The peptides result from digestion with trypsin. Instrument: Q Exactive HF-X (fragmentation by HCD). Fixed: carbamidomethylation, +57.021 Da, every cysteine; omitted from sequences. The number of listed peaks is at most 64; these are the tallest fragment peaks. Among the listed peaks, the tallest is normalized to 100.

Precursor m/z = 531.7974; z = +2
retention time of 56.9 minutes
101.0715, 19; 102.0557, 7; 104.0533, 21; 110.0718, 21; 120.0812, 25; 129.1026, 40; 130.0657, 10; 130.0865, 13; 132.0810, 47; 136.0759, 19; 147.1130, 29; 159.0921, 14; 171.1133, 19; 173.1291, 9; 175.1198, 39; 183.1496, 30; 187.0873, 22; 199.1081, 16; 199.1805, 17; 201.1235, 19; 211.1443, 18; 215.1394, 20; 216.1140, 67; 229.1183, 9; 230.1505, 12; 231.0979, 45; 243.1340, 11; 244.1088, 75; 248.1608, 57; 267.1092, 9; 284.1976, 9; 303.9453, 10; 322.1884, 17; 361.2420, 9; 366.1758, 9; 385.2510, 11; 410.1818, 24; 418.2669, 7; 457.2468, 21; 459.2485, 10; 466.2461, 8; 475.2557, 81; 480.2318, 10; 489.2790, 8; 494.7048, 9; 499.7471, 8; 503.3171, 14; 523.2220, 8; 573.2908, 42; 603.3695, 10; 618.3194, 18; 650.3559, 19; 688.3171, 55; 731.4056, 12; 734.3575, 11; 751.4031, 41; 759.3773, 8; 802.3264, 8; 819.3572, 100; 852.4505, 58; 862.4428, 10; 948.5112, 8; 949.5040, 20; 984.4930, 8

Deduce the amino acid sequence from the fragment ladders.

Neutral precursor mass: 1061.580 Da, from m/z 531.7974 at charge 2+.

Series: y; read from: C-terminus; start: water plus a proton (19.018):
y1 147.1130: +128.0952 = K
y2 248.1608: +101.0478 = T
y3 361.2420: +113.0812 = L/I
y(n) 650.3559: +289.1139 = an unread stretch
y(n) 751.4031: +101.0472 = T
y(n) 852.4505: +101.0474 = T
y(n) 949.5040: +97.0535 = P
Whole peptide (MH+) minus the last y ion: 113.08 = L/I

That gives LPTT<gap 289.1139>LTK; these steps do not settle the rest. L = Leu or Ile.

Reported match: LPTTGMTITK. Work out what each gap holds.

The gap of 289.1139 is GMT, calculated 289.110.
The peptide's calculated mass is 1061.579 Da.

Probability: 0.99
Fragment matches: y(1) at 147.1130, y(2) at 248.1608, y(3) at 361.2420, y(6) at 650.3559, y(7) at 751.4031, y(8) at 852.4505, y(9) at 949.5040, y(9)^2 at 475.2557, b(2) at 211.1443, y(1)-H2O at 129.1026, y(1)-NH3 at 130.0865, y(2)-H2O at 230.1505, y(9)-H2O^2 at 466.2461, a(2) at 183.1496, a(3) at 284.1976, imm M at 104.0533
Probable co-eluting peptide: GWMDNHFR/2 at m/z 531.73, with y(1) at 175.1198, b(2) at 244.1088, y(2) at 322.1884, y(3) at 459.2485, y(4) at 573.2908, y(5) at 688.3171, y(6) at 819.3572